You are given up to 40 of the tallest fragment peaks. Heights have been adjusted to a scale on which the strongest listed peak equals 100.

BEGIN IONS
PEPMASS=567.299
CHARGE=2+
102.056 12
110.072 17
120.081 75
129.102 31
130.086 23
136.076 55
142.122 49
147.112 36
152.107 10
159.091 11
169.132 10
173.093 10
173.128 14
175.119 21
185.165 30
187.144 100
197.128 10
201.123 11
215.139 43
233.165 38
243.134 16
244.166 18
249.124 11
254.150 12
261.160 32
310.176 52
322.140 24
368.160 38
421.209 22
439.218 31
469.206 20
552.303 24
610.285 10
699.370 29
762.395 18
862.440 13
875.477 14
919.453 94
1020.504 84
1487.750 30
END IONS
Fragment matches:
147.11,y1 +K
310.18,y2 +Y
439.22,y3 +E
552.30,y4 +I
699.37,y5 +F
862.44,y6 +Y
919.45,y7 +G
1020.50,y8 +T
215.14,b2 +IT
129.10,y1-H2O
130.09,y1-NH3
421.21,y3-H2O
197.13,b2-H2O
254.15,b3-H2O
187.14,a2
244.17,a3
233.17,internal-FI-CO
243.13,internal-IE
261.16,internal-FI
322.14,internal-TGY
368.16,internal-GYF
469.21,internal-TGYF
102.06,imm(E)
120.08,imm(F)
136.08,imm(Y)
Best match: ITGYFIEYK [99%]
Modified residues: none | Elemental formula: C56H80N10O15 | Calculated mass: 1132.5805 Da | Share of listed intensity explained: 78% | Bonds covered: 8 of 8 | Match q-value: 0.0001 | Protein: Titin isoform X1 (ttn.1, A0AC58GHJ4) | Residues: 24702-24710 | Species: Danio rerio

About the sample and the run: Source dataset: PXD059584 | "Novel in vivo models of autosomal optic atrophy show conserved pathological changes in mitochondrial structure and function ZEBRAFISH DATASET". The sample was taken from Danio rerio. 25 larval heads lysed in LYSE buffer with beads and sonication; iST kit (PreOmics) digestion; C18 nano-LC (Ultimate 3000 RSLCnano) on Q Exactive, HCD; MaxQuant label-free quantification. The sample was digested using trypsin. The instrument used was Q Exactive. The software merged each recognised isotope cluster into one peak at charge 1.